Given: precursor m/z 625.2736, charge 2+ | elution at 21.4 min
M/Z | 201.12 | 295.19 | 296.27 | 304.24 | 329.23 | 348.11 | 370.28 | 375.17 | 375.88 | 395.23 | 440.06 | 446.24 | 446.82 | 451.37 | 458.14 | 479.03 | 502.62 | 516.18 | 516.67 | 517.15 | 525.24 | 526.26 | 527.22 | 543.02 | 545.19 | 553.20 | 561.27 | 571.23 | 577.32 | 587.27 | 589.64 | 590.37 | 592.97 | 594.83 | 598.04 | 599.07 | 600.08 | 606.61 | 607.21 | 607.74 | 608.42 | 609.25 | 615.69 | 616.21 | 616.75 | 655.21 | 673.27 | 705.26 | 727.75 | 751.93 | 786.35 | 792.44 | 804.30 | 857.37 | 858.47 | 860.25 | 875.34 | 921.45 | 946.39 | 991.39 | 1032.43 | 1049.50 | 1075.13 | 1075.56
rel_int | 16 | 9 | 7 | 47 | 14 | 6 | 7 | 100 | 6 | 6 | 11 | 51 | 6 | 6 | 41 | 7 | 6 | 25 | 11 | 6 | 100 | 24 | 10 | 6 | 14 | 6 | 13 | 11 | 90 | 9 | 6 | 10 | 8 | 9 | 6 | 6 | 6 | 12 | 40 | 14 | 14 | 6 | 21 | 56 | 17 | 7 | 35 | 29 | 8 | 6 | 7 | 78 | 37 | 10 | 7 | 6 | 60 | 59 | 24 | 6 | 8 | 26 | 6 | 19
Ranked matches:
  AEQESQMAAER | 0.99
Modified residues: none
Chemical formula: C48H80N16O21S
Error: -6.3 ppm
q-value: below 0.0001
Organism: Prymnesium parvum
Measured neutral mass: 1248.533 Da
Stretches of unproven order: A1-E2
What each peak is: 375.17 = y3, 525.24 = y9++, 577.32 = y5, 792.44 = y7, 875.34 = b8, 921.45 = y8, 616.21 = parent-H2O++, 446.24 = y4, 304.24 = y2, 458.14 = b4, 804.30 = b7, 673.27 = b6, 705.26 = y6, 1049.50 = y9, 946.39 = b9, 1075.56 = b10, 201.12 = b2, 545.19 = b5, 329.23 = b3, 440.06 = b4-H2O, 857.37 = b8-H2O, 1032.43 = y9-NH3, 786.35 = b7-H2O, 655.21 = b6-H2O

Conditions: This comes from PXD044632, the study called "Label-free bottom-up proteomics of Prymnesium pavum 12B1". The sample analysed here came from Prymnesium parvum. Conditions of this sample: strain: 12B1; material: lyophilized cell pellet; extract: tryptic peptides (urea/SDS lysate). Proteins were digested with trypsin. Instrument used: Orbitrap Fusion. Fragmentation used: CID. Fragments were measured at unit resolution, so match them within 0.5 m/z.